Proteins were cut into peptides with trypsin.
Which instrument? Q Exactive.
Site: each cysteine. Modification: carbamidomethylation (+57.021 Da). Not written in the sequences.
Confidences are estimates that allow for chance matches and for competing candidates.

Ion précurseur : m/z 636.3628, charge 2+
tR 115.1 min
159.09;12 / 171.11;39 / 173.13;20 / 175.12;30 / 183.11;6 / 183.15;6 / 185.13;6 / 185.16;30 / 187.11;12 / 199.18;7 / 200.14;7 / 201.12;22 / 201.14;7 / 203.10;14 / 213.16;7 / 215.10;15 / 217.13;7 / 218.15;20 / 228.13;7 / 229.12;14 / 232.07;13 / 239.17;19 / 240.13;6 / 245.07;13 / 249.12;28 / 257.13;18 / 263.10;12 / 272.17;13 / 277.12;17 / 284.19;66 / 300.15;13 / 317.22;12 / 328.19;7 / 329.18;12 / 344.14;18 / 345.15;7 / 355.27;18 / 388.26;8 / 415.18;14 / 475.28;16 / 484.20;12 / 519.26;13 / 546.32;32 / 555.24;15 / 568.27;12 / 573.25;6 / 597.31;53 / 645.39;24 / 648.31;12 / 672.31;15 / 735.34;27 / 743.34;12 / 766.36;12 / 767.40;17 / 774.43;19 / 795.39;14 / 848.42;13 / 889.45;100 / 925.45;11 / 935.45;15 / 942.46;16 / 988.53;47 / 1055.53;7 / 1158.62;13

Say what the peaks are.
b2 (171.11); y2-18 (200.14); y2-17 (201.12); y2 (218.15); b3 (284.19); internal EVA (300.15); y3 (317.22); internal LVD (328.19); internal VASA (329.18); internal VDE (344.14); y4 (388.26); internal DEVA (415.18); y5 (475.28); y6 (546.32); y7 (645.39); y8 (774.43); y9 (889.45); y10 (988.53); y12 (1158.62)

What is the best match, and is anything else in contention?
LGLVDEVASAVAK 99%

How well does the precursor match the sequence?
Calculated m/z 636.3639 implies an error of -1.7 ppm.

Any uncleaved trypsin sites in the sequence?
Count: 0.

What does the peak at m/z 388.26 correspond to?
Peak m/z 388.26 -> y4: the last 4 residues (AVAK), charge 1+.